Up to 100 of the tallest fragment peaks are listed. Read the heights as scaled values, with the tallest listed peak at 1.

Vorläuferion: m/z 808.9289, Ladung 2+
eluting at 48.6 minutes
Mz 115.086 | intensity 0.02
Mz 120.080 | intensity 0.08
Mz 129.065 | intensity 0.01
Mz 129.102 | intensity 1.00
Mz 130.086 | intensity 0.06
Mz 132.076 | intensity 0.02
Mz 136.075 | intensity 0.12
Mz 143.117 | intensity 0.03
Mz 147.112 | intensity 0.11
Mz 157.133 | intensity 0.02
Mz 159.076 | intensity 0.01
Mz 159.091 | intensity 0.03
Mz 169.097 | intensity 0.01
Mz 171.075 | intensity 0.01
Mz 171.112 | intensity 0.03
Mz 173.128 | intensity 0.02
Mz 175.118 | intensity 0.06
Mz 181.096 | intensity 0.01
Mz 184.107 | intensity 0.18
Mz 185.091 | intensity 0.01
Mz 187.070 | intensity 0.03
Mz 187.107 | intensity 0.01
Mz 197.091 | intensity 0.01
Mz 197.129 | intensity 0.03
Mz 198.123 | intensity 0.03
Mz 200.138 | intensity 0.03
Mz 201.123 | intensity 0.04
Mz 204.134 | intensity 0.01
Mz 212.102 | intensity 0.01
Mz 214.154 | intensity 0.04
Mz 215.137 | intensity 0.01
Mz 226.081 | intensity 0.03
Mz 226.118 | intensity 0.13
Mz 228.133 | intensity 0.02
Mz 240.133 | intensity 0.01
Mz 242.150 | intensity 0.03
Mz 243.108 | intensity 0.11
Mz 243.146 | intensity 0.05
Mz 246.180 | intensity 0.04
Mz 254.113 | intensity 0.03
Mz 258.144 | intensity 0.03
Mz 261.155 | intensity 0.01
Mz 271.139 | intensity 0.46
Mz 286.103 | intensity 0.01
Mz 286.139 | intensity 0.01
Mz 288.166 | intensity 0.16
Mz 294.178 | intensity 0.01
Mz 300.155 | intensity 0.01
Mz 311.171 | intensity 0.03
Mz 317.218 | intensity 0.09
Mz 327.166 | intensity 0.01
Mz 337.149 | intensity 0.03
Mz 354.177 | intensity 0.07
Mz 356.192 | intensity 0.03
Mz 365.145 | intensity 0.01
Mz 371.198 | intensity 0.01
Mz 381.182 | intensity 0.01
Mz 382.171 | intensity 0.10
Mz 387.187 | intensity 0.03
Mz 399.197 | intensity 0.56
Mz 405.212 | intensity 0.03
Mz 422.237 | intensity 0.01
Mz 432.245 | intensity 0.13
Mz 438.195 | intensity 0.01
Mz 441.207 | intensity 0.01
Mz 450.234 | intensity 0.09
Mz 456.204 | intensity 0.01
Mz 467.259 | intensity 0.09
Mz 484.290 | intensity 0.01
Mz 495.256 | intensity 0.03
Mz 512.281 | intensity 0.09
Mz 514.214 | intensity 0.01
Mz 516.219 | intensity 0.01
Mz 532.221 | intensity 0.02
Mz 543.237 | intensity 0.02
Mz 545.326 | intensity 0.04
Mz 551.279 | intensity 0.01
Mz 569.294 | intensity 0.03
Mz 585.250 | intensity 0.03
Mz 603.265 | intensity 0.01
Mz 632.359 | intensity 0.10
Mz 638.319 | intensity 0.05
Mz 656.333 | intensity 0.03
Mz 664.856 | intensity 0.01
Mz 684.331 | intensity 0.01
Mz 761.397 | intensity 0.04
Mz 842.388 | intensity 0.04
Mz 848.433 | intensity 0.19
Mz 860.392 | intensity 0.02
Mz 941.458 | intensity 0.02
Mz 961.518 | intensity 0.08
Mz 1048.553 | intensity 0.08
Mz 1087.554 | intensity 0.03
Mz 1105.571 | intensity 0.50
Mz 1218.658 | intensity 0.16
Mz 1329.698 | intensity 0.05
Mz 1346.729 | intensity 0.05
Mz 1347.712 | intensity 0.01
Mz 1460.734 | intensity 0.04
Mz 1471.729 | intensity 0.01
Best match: [+57.0215]-VNQIGSISESIDAVK
Posterior probability: 0.60
Other possibilities: anything else - 0.40
Observed mass: 1615.843 Da
Annotated peaks:
129.10,a1
399.20,b3
1105.57,y11
271.14,b2
848.43,y8
1218.66,y12
432.25,y4
147.11,y1
243.11,internal NQ
632.36,y6
382.17,b3-17
512.28,b4
317.22,y3
961.52,y9
1048.55,y10
130.09,y1-17
1329.70,y13-17
243.15,a2
638.32,b6-18
545.33,y5
761.40,y7
246.18,y2
201.12,internal SI
214.15,internal QI-28
143.12,internal IG-28
1087.55,y11-18
387.19,internal SIDA
171.11,internal IG
656.33,b6
356.19,internal NQI
258.14,internal IGS
495.26,b4-17
187.07,internal DA
242.15,internal QI
254.11,b2-17
173.13,internal SI-28
240.13,internal IGS-18
371.20,a3
286.14,internal DAV
159.08,internal DA-28
381.18,b3-18
664.86,y13-18^2+
300.16,internal IDA

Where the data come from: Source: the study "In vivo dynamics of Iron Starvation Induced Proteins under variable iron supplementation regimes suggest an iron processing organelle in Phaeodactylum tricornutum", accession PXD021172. The biological source of the sample is Phaeodactylum tricornutum. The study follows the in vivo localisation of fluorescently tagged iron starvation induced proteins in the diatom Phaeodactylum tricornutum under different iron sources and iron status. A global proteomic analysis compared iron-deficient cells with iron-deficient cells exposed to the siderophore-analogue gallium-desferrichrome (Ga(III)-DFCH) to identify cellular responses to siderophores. enzyme=trypsin. The measurements were made on Q Exactive Plus.